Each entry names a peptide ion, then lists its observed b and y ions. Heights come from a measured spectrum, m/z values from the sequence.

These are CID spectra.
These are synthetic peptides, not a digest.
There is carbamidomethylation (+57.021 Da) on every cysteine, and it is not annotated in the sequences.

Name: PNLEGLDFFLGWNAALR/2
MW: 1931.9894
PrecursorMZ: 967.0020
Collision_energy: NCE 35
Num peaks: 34
288.203 2 y2
325.187 8 b3
359.240 10 y3
430.277 12 y4
454.230 20 b4
511.251 6 b5
524.290 21 y9(2+)
544.320 27 y5
624.335 12 b6
655.338 9 y11(2+)
711.880 11 y12(2+)
730.399 27 y6
739.362 34 b7
740.391 18 y13(2+)
787.421 100 y7
861.454 18 y15(2+)
886.430 28 b8
900.505 64 y8
918.476 7 y16(2+)
1033.499 14 b9
1047.573 64 y9
1146.583 26 b10
1194.642 58 y10
1203.604 11 b11
1309.669 68 y11
1389.684 11 b12
1422.753 9 y12
1479.774 33 y13
1503.727 7 b13
1574.764 7 b14
1608.817 1 y14
1645.801 6 b15
1721.901 2 y15
1758.885 8 b16

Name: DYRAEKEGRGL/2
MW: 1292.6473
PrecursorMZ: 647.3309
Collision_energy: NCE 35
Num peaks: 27
189.123 1 y2
266.148 1 y5(2+)
279.098 1 b2
318.143 1 b5(2+)
345.224 1 y3
382.190 1 b6(2+)
402.246 5 y4
430.235 1 y8(2+)
435.199 1 b3
446.712 1 b7(2+)
475.222 1 b8(2+)
506.236 1 b4
508.286 2 y9(2+)
531.289 1 y5
553.273 4 b9(2+)
581.784 4 b10(2+)
589.817 100 y10(2+)
635.278 2 b5
659.383 3 y6
763.373 1 b6
788.426 1 y7
859.463 3 y8
892.416 3 b7
949.437 1 b8
1015.564 1 y9
1105.538 1 b9
1162.560 1 b10

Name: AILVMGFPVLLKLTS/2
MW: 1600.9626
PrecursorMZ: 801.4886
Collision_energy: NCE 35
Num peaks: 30
298.213 5 b3
320.182 3 y3
387.260 2 y7(2+)
397.281 9 b4
448.277 26 y4
509.321 2 y9(2+)
528.321 11 b5
537.832 1 y10(2+)
561.361 10 y5
585.343 5 b6
603.352 2 y11(2+)
641.901 4 b12(2+)
674.445 12 y6
698.443 34 b13(2+)
709.428 13 y13(2+)
732.411 30 b7
748.967 87 b14(2+)
773.513 100 y7
829.464 2 b8
870.566 40 y8
928.532 9 b9
1017.634 9 y9
1041.617 13 b10
1074.656 29 y10
1154.701 32 b11
1205.696 22 y11
1282.796 13 b12
1304.765 5 y12
1395.880 15 b13
1417.849 1 y13

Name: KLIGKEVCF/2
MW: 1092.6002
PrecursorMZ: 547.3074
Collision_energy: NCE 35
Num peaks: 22
166.086 7 y1
242.186 15 b2
326.117 37 y2
335.218 1 b6(2+)
341.665 1 y5(2+)
355.270 26 b3
370.176 1 y6(2+)
384.753 4 b7(2+)
412.292 6 b4
425.185 8 y3
426.718 3 y7(2+)
464.768 85 b8(2+)
483.260 6 y8(2+)
540.387 18 b5
554.228 1 y4
669.429 8 b6
682.323 6 y5
739.344 56 y6
768.498 42 b7
852.428 100 y7
928.528 9 b8
965.512 77 y8

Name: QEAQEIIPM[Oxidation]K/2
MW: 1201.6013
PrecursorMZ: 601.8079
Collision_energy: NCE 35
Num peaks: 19
258.108 4 b2
294.148 1 y2
309.188 1 y5(2+)
329.146 4 b3
391.201 100 y3
437.739 1 y7(2+)
457.204 2 b4
473.257 3 y8(2+)
504.285 28 y4
586.247 2 b5
617.369 9 y5
699.331 7 b6
746.412 10 y6
812.415 30 b7
874.470 3 y7
909.468 1 b8
945.507 9 y8
1056.503 3 b9
1074.550 1 y9

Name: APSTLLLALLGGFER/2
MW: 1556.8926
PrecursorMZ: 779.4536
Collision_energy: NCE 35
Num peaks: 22
451.230 5 y3
470.261 4 b5
508.251 25 y4
544.827 2 y10(2+)
565.273 100 y5
583.345 10 b6
601.369 6 y11(2+)
678.357 41 y6
695.409 2 y13(2+)
696.429 14 b7
767.466 8 b8
791.441 15 y7
862.478 32 y8
880.550 23 b9
975.562 14 y9
993.634 44 b10
1050.656 16 b11
1088.646 11 y10
1107.677 3 b12
1254.746 4 b13
1302.778 1 y12
1383.788 6 b14

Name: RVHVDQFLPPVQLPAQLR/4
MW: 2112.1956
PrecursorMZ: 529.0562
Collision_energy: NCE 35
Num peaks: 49
164.773 1 b4(3+)
175.119 1 y1
197.121 1 b3(2+)
203.115 1 b5(3+)
244.153 1 y4(2+)
256.177 1 b2
288.203 1 y2
292.679 20 y5(2+)
294.824 1 b7(3+)
304.169 1 b5(2+)
332.519 1 b8(3+)
349.221 5 y6(2+)
364.870 9 b9(3+)
368.198 1 b6(2+)
393.236 1 b3
397.221 13 b10(3+)
413.251 6 y7(2+)
416.262 6 y3
430.244 12 b11(3+)
441.733 1 b7(2+)
472.930 50 b12(3+)
487.299 5 y4
492.304 1 b4
498.275 14 b8(2+)
511.311 100 y9(2+)
546.801 4 b9(2+)
559.838 1 y10(2+)
566.654 1 b15(3+)
584.352 53 y5
595.327 1 b10(2+)
607.331 1 b5
609.341 1 b16(3+)
616.380 1 y11(2+)
644.862 15 b11(2+)
647.035 3 b17(3+)
689.914 1 y12(2+)
697.436 10 y6
708.891 59 b12(2+)
753.943 1 y13(2+)
811.457 1 y14(2+)
825.494 4 y7
860.991 1 y15(2+)
882.458 1 b7
913.507 1 b16(2+)
924.562 1 y8
929.520 1 y16(2+)
970.049 1 b17(2+)
979.055 1 y17(2+)
995.542 1 b8

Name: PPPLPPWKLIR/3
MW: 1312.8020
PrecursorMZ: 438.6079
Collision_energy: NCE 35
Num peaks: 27
175.119 1 y1
195.113 3 b2
201.147 1 y3(2+)
265.195 1 y4(2+)
288.203 2 y2
292.166 1 b3
358.234 1 y5(2+)
401.287 9 y3
405.250 7 b4
406.761 100 y6(2+)
455.287 40 y7(2+)
457.268 1 b8(2+)
502.302 2 b5
511.829 2 y8(2+)
513.810 2 b9(2+)
529.382 5 y4
560.355 57 y9(2+)
599.355 1 b6
608.882 33 y10(2+)
715.461 2 y5
785.434 3 b7
812.514 1 y6
909.567 3 y7
913.529 1 b8
1022.651 1 y8
1026.614 1 b9
1119.704 1 y9

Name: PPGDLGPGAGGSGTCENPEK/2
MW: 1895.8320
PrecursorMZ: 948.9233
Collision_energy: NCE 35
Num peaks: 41
276.155 3 y2
367.161 42 b4
373.208 29 y3
480.245 15 b5
487.251 39 y4
537.267 12 b6
539.727 1 y10(2+)
568.238 2 y11(2+)
603.756 7 y12(2+)
616.294 8 y5
632.267 11 y13(2+)
634.320 4 b7
680.794 13 y14(2+)
691.341 21 b8
709.304 8 y15(2+)
762.378 21 b9
765.846 14 y16(2+)
776.324 18 y6
819.400 11 b10
823.360 12 y17(2+)
851.870 7 y18(2+)
876.421 18 b11
877.372 24 y7
900.397 49 y19(2+)
934.393 19 y8
963.453 9 b12
1020.474 4 b13
1021.425 12 y9
1078.447 16 y10
1121.522 8 b14
1135.468 47 y11
1206.505 18 y12
1263.527 14 y13
1281.553 8 b15
1360.580 43 y14
1410.595 18 b16
1417.601 29 y15
1524.638 77 b17
1530.685 100 y16
1702.734 12 y18
1750.734 11 b19